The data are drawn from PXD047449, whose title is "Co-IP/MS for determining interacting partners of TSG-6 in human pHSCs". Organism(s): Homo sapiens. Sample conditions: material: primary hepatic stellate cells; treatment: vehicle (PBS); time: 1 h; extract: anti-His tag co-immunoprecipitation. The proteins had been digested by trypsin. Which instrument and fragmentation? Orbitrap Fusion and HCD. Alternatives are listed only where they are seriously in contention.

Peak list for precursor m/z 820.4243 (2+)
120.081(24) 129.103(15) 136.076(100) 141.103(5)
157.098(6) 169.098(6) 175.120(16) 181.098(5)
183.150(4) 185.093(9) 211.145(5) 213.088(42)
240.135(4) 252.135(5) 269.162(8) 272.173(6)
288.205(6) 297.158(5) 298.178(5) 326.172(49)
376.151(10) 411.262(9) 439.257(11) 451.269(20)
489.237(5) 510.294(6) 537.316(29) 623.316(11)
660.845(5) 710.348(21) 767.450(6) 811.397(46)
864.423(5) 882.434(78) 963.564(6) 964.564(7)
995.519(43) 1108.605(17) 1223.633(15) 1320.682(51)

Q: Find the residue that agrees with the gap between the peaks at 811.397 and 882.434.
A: Here the gap is 71.037, a match for alanine (A) with its residue mass of 71.037.

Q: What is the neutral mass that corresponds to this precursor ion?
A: The expression (m/z − 1.00728) × 2 evaluates to 1638.834 Da.

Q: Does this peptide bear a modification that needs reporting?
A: No, there is none to report.

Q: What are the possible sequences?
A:
#1 GVYPDLLATSGDYLR (confidence 0.99)

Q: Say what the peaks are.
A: 175.12 -> y1 +R; 288.21 -> y2 +L; 451.27 -> y3 +Y; 623.32 -> y5 +GD; 710.35 -> y6 +S; 811.40 -> y7 +T; 882.43 -> y8 +A; 995.52 -> y9 +L; 1108.61 -> y10 +L; 1223.63 -> y11 +D; 1320.68 -> y12 +P; 660.85 -> y12²⁺; 157.10 -> b2 +GV; 864.42 -> y8-H2O; 129.10 -> a2; 185.09 -> internal PD-CO; 213.09 -> internal PD; 326.17 -> internal PDL; 376.15 -> internal YPD; 439.26 -> internal PDLL; 489.24 -> internal YPDL; 510.29 -> internal PDLLA; 136.08 -> immonium Y

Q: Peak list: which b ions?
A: b2.